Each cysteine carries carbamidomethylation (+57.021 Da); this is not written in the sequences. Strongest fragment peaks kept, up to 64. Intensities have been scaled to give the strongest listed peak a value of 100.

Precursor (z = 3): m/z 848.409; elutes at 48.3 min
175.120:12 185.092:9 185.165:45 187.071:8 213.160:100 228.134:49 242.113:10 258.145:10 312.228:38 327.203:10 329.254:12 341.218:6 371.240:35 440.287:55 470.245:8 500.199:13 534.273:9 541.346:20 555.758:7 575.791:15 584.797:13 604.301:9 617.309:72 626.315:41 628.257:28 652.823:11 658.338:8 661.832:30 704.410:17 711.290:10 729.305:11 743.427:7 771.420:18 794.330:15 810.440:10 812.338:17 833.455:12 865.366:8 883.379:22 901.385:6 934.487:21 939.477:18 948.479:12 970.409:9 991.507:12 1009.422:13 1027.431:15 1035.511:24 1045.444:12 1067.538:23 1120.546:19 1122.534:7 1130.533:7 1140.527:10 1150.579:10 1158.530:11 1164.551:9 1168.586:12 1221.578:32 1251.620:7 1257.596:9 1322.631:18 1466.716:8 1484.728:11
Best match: VRELCLYGETTGESDEYGLPVR
Conf.: 99%
Lower-ranked matches: none found
Modifications: only the fixed ones; Elemental formula: C109H171N29O39S; Monoisotopic mass: 2542.2010 Da; Bonds covered: 15 of 21; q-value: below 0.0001; Observed mass: 2542.205 Da; Order not fixed by the main ion series: V1-C5, G18-L19, P20-V21
Explained peaks:
175.120 12 y1
185.092 9 none
185.165 45 none
187.071 8 none
213.160 100 none
228.134 49 none
242.113 10 none
258.145 10 none
312.228 38 none
327.203 10 none
329.254 12 none
341.218 6 none
371.240 35 y3
440.287 55 none
470.245 8 none
500.199 13 none
534.273 9 none
541.346 20 y5
555.758 7 none
575.791 15 none
584.797 13 none
604.301 9 none
617.309 72 none
626.315 41 none
628.257 28 none
652.823 11 b11-H2O++
658.338 8 b5
661.832 30 b11++
704.410 17 y6
711.290 10 none
729.305 11 none
743.427 7 a6
771.420 18 b6
794.330 15 none
810.440 10 none
812.338 17 none
833.455 12 y7
865.366 8 none
883.379 22 none
901.385 6 none
934.487 21 b7
939.477 18 none
948.479 12 y8
970.409 9 none
991.507 12 b8
1009.422 13 none
1027.431 15 none
1035.511 24 y9
1045.444 12 none
1067.538 23 none
1120.546 19 b9
1122.534 7 none
1130.533 7 none
1140.527 10 none
1150.579 10 none
1158.530 11 none
1164.551 9 y10
1168.586 12 none
1221.578 32 b10
1251.620 7 none
1257.596 9 none
1322.631 18 b11
1466.716 8 none
1484.728 11 none

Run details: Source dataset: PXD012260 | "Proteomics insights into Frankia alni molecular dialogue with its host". Species of origin: Frankia alni ACN14a. The enzyme used for digestion was trypsin. Instrument | Q Exactive.